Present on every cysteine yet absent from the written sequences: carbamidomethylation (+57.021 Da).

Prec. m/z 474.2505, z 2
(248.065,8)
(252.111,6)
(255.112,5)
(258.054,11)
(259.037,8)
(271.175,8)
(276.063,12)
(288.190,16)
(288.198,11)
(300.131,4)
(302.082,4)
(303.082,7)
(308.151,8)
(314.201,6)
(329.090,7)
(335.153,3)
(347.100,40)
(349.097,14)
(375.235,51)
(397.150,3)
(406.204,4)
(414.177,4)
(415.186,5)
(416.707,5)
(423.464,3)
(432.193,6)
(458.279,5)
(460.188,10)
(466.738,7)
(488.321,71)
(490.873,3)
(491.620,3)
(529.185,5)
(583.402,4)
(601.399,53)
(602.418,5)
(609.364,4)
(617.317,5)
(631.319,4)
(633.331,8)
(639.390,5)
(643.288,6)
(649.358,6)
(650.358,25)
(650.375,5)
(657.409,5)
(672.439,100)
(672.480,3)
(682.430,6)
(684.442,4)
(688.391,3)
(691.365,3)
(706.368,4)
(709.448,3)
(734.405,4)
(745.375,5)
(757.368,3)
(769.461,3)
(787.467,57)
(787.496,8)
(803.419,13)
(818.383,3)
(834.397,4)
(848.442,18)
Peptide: CDALISIR (0.99)
Modified residues: only the fixed ones | Molecular formula: C39H70N12O13S | Calculated mass: 946.4906 Da | Matched intensity: 60% | Backbone bonds with an ion: 6 of 7 | Protein match: Glycine dehydrogenase (decarboxylating) (gcvP, A5FMT0) | Taxon: Flavobacterium johnsoniae | Precursor neutral mass: 946.486 Da | Order not fixed by the main ion series: I7-R8
Fragment ions:
| m/z | ion |
|---|---|
| 258.054 | b2-H2O |
| 271.175 | y2-NH3 |
| 276.063 | b2 |
| 288.198 | y2 |
| 329.090 | b3-H2O |
| 347.100 | b3 |
| 375.235 | y3 |
| 432.193 | a4 |
| 460.188 | b4 |
| 488.321 | y4 |
| 583.402 | y5-H2O |
| 601.399 | y5 |
| 672.439 | y6 |
| 769.461 | y7-H2O |
| 787.467 | y7 |

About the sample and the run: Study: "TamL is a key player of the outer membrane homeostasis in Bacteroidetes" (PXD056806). Material from Flavobacterium johnsoniae was analysed. Conditions of this sample: medium: CYE medium. Cleaved with trypsin. For these measurements the instrument was timsTOF Pro.